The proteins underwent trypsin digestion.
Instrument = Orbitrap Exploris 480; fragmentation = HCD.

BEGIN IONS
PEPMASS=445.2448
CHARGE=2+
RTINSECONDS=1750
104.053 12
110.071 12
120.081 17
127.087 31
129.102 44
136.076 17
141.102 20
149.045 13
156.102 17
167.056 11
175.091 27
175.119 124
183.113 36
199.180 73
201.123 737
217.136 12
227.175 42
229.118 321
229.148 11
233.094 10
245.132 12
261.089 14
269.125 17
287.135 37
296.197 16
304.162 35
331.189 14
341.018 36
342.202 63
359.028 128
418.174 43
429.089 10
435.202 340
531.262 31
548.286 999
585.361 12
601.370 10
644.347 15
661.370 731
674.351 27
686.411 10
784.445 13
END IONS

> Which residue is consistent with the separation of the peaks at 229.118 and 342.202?
Gap 113.084: leucine or isoleucine (L/I), residue mass 113.084.

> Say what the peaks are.
  104.053 M immonium
  175.119 y1
  199.180 internal LI-CO
  201.123 a2
  217.136 internal LM-CO
  227.175 internal LI
  229.118 b2
  233.094 internal ME-CO
  245.132 internal LM
  261.089 internal ME
  287.135 y2-NH3
  304.162 y2
  331.189 y5²⁺
  342.202 b3
  418.174 y3-NH3
  435.202 y3
  531.262 y4-NH3
  548.286 y4
  644.347 y5-NH3
  661.370 y5

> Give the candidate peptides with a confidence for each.
DLILMER (firm, 98%)

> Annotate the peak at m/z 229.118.
m/z 229.118 represents b2, namely the first 2 residues (DL), charge 1+.

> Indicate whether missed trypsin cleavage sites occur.
None were missed.

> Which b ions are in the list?
b2 and b3.

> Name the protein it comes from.
AMP-dependent synthetase and ligase (Amuc_1720, B2UMI2), residues 305 to 311.